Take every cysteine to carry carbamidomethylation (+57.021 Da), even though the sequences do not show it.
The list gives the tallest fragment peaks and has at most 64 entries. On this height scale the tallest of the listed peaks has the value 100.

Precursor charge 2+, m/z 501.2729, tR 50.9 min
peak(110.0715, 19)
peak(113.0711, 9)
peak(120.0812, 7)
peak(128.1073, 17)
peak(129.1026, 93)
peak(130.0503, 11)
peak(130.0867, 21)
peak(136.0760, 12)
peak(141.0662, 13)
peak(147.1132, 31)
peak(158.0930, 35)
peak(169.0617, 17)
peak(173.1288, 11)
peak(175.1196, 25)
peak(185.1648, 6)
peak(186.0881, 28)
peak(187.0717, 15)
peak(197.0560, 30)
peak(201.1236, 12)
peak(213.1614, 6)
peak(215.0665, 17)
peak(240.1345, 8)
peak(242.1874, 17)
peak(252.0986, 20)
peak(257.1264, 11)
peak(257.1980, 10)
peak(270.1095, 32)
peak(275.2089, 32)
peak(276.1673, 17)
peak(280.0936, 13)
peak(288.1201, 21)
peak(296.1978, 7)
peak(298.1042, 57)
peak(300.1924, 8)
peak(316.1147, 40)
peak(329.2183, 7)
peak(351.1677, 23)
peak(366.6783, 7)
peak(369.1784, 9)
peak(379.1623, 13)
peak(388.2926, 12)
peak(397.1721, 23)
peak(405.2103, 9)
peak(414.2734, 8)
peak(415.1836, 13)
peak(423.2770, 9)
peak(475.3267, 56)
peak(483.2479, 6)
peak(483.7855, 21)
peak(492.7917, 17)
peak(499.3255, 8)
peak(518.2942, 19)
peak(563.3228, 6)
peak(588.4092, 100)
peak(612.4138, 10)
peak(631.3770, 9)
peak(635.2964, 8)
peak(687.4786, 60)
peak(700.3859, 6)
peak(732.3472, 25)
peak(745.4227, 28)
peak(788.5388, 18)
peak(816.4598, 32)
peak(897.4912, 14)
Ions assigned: 175.1196 is y1 +R, 276.1673 is y2 +T, 405.2103 is y3 +E, 518.2942 is y4 +L, 631.3770 is y5 +I, 745.4227 is y6 +N, 816.4598 is y7 +A, 186.0881 is b2 +NA, 257.1264 is b3 +A, 169.0617 is b2-NH3, 158.0930 is a2
Top hit: NAANILETR (prob. 0.99)
Mods: none
Chemical formula: C41H72N14O15
Mass error: +1.1 ppm
Cleavages seen: 7 of 8
From protein: Tetratricopeptide SHNi-TPR domain-containing protein (A0A8R2ALJ9)
Protein positions: 285-293
Species: Bombyx mori
Measured neutral mass: 1000.531 Da
Order taken from the database: N1-A2

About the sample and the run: Organism(s): Bombyx mori. Recorded for this sample: material: whole animal; time: pupa, day 3 post-pupation; stage: pupa. Protease for the digest: trypsin. Instrument and fragmentation method: Orbitrap Exploris 480, HCD.